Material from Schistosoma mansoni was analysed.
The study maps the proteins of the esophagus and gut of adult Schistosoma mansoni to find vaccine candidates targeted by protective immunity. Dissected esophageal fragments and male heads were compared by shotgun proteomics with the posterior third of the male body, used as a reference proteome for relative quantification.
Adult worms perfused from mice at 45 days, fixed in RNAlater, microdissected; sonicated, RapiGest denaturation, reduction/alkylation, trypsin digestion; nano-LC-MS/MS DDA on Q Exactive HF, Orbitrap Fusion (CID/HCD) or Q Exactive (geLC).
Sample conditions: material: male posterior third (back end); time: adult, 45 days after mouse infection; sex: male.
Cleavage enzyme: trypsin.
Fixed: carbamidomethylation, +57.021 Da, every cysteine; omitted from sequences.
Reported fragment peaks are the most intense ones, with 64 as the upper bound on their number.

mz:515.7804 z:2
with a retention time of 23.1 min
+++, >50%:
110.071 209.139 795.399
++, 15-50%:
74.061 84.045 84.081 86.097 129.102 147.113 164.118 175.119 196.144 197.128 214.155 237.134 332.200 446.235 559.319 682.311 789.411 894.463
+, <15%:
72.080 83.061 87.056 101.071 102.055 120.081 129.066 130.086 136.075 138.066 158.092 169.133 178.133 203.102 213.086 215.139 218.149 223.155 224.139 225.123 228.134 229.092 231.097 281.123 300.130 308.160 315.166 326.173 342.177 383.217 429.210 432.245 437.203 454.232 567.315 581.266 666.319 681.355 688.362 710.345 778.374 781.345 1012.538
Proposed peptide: QLTELNNAK (confidence 99%)
PTMs: none; Chemical formula: C43H75N13O16; Mass error: +0.8 ppm; Bond coverage: 6 of 8; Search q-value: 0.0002; Precursor neutral mass: 1029.546 Da; Order not shown by the fragments: Q1-L2
Assignments: 74.06 (immonium T), 84.05 (immonium E-H2O), 84.08 (immonium K-NH3), 86.10 (immonium L/I), 87.06 (immonium N), 101.07 (a1+), 102.06 (immonium E), 129.10 (y1-H2O+), 130.09 (y1-NH3+), 147.11 (y1+), 214.16 (a2+), 218.15 (y2+), 224.14 (b2-H2O+), 225.12 (b2-NH3+), 300.13 (internal-NNA), 315.17 (y3-NH3+), 326.17 (b3-NH3+), 342.18 (internal-LNN), 429.21 (y4-NH3+), 446.24 (y4+), 454.23 (b4-H2O+), 559.32 (y5+), 567.32 (b5-H2O+), 681.36 (b6-H2O+), 688.36 (y6+), 789.41 (y7+), 795.40 (b7-H2O+)